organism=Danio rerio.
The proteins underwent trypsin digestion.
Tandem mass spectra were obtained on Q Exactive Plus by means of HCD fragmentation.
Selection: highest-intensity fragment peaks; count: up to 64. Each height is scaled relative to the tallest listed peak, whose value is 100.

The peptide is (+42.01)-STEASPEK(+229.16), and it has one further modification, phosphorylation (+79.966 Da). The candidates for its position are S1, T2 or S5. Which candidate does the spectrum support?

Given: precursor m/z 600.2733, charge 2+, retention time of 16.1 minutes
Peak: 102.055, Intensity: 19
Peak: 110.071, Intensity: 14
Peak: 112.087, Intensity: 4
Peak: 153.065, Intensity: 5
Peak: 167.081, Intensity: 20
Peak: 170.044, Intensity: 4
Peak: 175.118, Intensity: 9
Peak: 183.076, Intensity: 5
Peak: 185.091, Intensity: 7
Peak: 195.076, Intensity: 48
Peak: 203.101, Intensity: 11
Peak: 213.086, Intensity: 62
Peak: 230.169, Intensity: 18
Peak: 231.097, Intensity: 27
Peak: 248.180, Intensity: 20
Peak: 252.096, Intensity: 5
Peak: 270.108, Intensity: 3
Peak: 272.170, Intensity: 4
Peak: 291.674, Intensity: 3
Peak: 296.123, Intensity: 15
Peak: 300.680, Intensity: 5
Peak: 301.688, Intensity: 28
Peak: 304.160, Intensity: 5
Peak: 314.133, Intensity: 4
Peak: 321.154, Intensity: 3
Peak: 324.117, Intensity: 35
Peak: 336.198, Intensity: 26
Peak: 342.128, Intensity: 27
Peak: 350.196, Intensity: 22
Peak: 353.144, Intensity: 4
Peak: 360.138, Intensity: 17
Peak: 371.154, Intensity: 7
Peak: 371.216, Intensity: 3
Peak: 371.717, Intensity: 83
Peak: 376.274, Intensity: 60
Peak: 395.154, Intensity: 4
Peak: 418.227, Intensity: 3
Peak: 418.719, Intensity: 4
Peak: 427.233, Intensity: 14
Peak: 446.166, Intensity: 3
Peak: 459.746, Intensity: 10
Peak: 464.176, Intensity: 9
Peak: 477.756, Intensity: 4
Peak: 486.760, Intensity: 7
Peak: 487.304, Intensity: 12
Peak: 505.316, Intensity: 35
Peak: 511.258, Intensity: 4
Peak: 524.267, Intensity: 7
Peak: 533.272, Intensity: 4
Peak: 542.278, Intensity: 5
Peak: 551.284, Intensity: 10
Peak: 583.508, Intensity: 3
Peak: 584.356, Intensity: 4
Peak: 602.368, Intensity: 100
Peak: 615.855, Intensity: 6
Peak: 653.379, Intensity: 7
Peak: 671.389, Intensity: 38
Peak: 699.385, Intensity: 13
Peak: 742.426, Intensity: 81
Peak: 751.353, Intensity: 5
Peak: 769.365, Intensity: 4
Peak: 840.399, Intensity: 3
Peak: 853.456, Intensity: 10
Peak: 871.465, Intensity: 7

A modification at S5 accounts for b2 at 231.097, b3 at 360.138 and y4 at 769.365, whereas one at T2 does not. The ion evidence from b2 at 231.097, b3 at 360.138 and y4 at 769.365 matches a modified S5 and not a modification on S1. The site turns out to be S5: (+42.01)-STEAS(+79.97)PEK(+229.16).

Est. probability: 0.99
Peaks accounted for:
- 376.27: y1
- 505.32: y2
- 602.37: y3
- 769.37: y4
- 840.40: y5
- 231.10: b2
- 360.14: b3
- 487.30: y2-18
- 584.36: y3-18
- 671.39: y4-98
- 751.35: y4-18
- 336.20: y4-98^2+
- 742.43: y5-98
- 371.72: y5-98^2+
- 871.47: y6-98
- 486.76: y7-98^2+
- 213.09: b2-18
- 342.13: b3-18
- 102.06: a1
- 203.10: a2
- 551.28: parent-98^2+
- 230.17: tag ion